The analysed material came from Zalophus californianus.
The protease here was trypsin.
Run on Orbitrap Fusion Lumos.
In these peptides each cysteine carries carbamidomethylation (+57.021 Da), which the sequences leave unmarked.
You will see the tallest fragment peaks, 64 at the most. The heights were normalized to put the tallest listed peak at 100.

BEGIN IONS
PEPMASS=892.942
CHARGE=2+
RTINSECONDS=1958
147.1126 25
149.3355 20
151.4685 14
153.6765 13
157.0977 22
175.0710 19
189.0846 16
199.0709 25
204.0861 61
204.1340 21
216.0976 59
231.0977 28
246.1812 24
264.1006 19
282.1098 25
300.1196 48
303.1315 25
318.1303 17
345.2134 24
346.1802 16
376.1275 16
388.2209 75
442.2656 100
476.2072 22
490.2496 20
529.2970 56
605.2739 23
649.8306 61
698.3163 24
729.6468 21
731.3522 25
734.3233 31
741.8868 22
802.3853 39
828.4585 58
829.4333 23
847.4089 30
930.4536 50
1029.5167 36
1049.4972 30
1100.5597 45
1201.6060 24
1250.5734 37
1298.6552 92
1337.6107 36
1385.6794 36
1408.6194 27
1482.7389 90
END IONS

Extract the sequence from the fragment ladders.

The precursor has m/z 892.942 and charge 2+, which gives a neutral mass of 1783.869 Da.

y series, C-terminal residue first, counted from water plus a proton (19.018):
y1 147.1126: +128.0948 = K
y3 345.2134: +198.1008 = maybe P + T; order not shown
y4 442.2656: +97.0522 = P
y5 529.2970: +87.0314 = S
y7 731.3522: +202.0552 = maybe D + S; order not shown
y8 802.3853: +71.0331 = A
y9 930.4536: +128.0683 = Q
y10 1029.5167: +99.0631 = V
y11 1100.5597: +71.0430 = A
y12 1201.6060: +101.0463 = T
y13 1298.6552: +97.0492 = P
y14 1385.6794: +87.0242 = S
y15 1482.7389: +97.0595 = P
The gap from the last y ion to the whole peptide (MH+) is 302.14, which corresponds to a stretch that the mass alone does not identify

b series, N-terminal residue first, counted from a proton (1.007):
b2 175.0710: +174.0637 = a gap consistent with S + S
b3 303.1315: +128.0605 = Q

What the steps support is [gap 174.0637]QPSPTAVQA[gap 202.0552]SP[gap 198.1008]K; they leave the rest open.

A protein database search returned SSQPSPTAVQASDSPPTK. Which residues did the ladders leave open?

SS accounts for the 174.0637 gap (calc. 174.064).
SD accounts for the 202.0552 gap (calc. 202.059).
PT accounts for the 198.1008 gap (calc. 198.100).
Calculated mass 1783.859 Da; observed 1783.869 Da.

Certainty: firm, 99%
Fragment matches: 147.1126: y(1) +K, 345.2134: y(3) +PT, 442.2656: y(4) +P, 529.2970: y(5) +S, 731.3522: y(7) +SD, 802.3853: y(8) +A, 930.4536: y(9) +Q, 1029.5167: y(10) +V, 1100.5597: y(11) +A, 1201.6060: y(12) +T, 1298.6552: y(13) +P, 649.8306: y(13)++, 1385.6794: y(14) +S, 1482.7389: y(15) +P, 175.0710: b(2) +SS, 303.1315: b(3) +Q, 216.0976: internal-SQ, 282.1098: internal-DSP-H2O, 300.1196: internal-DSP
Probably co-isolated: ESTESSNTTIEDEDVK (2+), giving 246.1812: y(2), 318.1303: b(3), 490.2496: y(4), 605.2739: y(5), 734.3233: y(6), 1049.4972: y(9), 1250.5734: y(11), 1337.6107: y(12)